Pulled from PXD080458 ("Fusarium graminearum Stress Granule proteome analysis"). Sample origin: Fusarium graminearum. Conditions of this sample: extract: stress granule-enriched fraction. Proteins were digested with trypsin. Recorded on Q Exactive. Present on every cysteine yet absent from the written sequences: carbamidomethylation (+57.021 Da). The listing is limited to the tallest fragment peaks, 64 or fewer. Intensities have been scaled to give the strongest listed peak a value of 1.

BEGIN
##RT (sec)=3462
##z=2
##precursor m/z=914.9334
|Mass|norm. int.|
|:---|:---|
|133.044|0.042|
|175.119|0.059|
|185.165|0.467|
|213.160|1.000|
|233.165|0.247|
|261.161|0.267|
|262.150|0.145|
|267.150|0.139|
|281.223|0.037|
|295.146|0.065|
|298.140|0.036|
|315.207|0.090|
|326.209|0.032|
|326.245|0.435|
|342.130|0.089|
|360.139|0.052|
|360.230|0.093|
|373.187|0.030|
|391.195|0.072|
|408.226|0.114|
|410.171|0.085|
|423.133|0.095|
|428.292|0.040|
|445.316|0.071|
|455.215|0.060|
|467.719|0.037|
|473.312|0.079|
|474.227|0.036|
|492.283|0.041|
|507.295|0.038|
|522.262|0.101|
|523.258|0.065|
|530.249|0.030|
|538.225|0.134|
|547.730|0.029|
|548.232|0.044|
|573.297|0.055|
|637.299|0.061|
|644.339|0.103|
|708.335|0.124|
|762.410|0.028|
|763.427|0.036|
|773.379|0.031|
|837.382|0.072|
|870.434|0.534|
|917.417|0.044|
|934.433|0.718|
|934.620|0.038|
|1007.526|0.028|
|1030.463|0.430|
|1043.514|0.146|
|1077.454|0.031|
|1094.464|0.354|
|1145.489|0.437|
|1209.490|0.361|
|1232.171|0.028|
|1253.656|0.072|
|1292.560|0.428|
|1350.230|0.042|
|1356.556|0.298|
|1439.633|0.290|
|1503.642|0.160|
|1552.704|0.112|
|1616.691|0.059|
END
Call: LVLFFDCPEAVM(+15.99)ESR
Match confidence: 0.99
Molecular formula: C81H125N19O25S2 | Monoisotopic mass: 1827.8535 Da | Bond coverage: 13 of 14 | Protein: Uridylate kinase (FUG_LOCUS425948, A0A679NCY0) | Species: Gibberella zeae | Measured neutral mass: 1827.852 Da | Order not shown by the fragments: L1-V2
Ions assigned:
133.044 → imm(C(cam))
175.119 → y1
185.165 → a2
213.160 → b2
233.165 → LF-CO internal
261.161 → LF internal
262.150 → y2
267.150 → FF-CO internal
295.146 → FF internal
298.140 → PEA internal
326.245 → b3
360.230 → VLF internal
373.187 → y3-H2O
391.195 → y3
408.226 → LFF internal
410.171 → FFD internal
423.133 → FDC internal
445.316 → a4
467.719 → y8(2+)
473.312 → b4
507.295 → VLFF internal
523.258 → LFFD internal
538.225 → y4
547.730 → y9(2+)
573.297 → y5-CH4SO
637.299 → y5
644.339 → y6-CH4SO
708.335 → y6
773.379 → y7-CH4SO
837.382 → y7
870.434 → y8-CH4SO
934.433 → y8
1030.463 → y9-CH4SO
1094.464 → y9
1145.489 → y10-CH4SO
1209.490 → y10
1292.560 → y11-CH4SO
1356.556 → y11
1439.633 → y12-CH4SO
1552.704 → y13-CH4SO